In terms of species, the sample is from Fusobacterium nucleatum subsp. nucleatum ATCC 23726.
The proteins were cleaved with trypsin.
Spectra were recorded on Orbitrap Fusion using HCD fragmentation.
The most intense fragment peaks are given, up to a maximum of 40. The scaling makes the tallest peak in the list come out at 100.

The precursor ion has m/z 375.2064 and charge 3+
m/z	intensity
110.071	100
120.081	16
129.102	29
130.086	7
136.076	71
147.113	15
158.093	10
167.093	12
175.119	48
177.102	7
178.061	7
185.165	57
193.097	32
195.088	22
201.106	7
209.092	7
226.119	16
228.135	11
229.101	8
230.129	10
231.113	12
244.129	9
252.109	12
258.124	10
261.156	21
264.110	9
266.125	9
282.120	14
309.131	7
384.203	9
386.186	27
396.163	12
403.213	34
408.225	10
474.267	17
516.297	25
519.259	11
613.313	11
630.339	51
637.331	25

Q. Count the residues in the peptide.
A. 10 residues.

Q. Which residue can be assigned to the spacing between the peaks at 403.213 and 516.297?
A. Subtraction gives 113.084, which matches the residue mass of leucine or isoleucine (L/I) (113.084).

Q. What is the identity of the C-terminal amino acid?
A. Arginine, written R.

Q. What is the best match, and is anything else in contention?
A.
#1 IVSGHNLPMR (99%)

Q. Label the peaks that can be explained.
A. 110.071: Imm-H, 158.093: y1-NH3, 167.093: int. GH-CO, 175.119: y1, 185.165: a2, 195.088: int. GH, 201.106: int. PM-CO, 226.119: int. VSG-H2O, 228.135: int. NL, 229.101: int. PM, 244.129: int. VSG, 252.109: int. HN, 264.110: int. SGH-H2O, 282.120: int. SGH, 309.131: int. GHN, 384.203: y6²⁺, 386.186: y3-NH3, 396.163: int. SGHN, 403.213: y3, 516.297: y4, 613.313: y5-NH3, 630.339: y5

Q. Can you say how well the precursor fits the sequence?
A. Computed m/z 375.2062, giving +0.5 ppm error.